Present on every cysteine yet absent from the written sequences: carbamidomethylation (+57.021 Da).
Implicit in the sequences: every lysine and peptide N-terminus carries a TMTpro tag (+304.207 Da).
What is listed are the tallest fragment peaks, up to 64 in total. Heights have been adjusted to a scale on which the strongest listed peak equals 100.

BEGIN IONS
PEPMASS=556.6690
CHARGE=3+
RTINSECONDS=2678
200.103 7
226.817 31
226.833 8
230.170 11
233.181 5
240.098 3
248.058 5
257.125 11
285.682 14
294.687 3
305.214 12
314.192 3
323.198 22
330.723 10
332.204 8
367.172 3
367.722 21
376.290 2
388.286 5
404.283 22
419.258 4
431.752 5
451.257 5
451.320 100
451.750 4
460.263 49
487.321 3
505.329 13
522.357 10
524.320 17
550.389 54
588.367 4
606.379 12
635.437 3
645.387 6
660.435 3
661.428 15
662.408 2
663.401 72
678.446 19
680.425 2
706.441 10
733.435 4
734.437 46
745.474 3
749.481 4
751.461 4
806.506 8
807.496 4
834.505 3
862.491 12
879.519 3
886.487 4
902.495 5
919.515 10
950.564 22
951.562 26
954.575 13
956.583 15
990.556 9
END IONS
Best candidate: VTTGAQGAQVK
Match confidence: 99%
Modified residues: only the fixed ones; Calculated monoisotopic mass: 1666.9863 Da; Precursor mass error: -0.7 ppm; Bond coverage: 10 of 10; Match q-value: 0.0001; Observed mass: 1666.985 Da; Order not shown by the fragments: none
Fragment matches: 451.32 y1, 663.40 b4, 550.39 y2, 734.44 b5, 404.28 b1, 678.45 y3, 505.33 b2, 606.38 b3, 305.21 tag ion, 862.49 b6, 257.13 GAQ internal, 919.52 b7, 706.44 a5, 990.56 b8, 806.51 y5, 200.10 AQ internal, 645.39 b4-H2O, 902.50 b7-NH3, 588.37 b3-H2O, 749.48 y4, 487.32 b2-H2O, 834.51 prec²⁺, 660.44 y3-H2O, 376.29 a1

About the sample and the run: Protease for the digest: trypsin. The peptides were measured on Orbitrap Fusion Lumos.